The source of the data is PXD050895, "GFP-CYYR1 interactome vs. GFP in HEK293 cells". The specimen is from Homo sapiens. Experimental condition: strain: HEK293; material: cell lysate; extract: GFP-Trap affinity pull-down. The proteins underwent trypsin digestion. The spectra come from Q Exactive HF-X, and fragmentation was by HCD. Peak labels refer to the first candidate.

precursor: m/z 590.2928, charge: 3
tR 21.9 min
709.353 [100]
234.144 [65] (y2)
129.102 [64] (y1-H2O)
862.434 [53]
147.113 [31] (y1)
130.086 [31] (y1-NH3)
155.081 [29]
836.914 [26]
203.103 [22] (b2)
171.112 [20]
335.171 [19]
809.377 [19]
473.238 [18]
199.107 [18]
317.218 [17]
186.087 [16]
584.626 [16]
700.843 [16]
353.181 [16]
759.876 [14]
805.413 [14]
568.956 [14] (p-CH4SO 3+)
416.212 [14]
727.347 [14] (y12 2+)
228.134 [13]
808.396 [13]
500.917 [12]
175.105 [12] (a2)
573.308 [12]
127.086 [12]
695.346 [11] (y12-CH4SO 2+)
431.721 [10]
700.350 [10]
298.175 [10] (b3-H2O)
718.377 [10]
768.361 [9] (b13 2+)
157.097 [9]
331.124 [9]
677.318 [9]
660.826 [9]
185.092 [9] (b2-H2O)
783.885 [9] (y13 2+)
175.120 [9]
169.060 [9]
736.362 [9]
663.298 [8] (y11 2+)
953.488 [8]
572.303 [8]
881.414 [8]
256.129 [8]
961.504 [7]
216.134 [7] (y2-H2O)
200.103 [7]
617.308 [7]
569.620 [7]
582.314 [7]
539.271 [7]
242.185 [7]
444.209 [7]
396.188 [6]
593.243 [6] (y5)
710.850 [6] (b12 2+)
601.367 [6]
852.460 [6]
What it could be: {"TTIKEISM[Oxidation]QKEDDSK": "confident, 99%"}
PTMs: oxidation on M8 | Molecular formula: C72H125N19O30S | Matched intensity: 32% | Cleavages seen: 7 of 14 | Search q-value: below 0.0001 | Protein: Desmoplakin (DSP, P15924) | Residues: 1219-1233 | Species: Homo sapiens | Neutral mass: 1767.857 Da | Residues the ladder does not order: E5-K10, E11-D12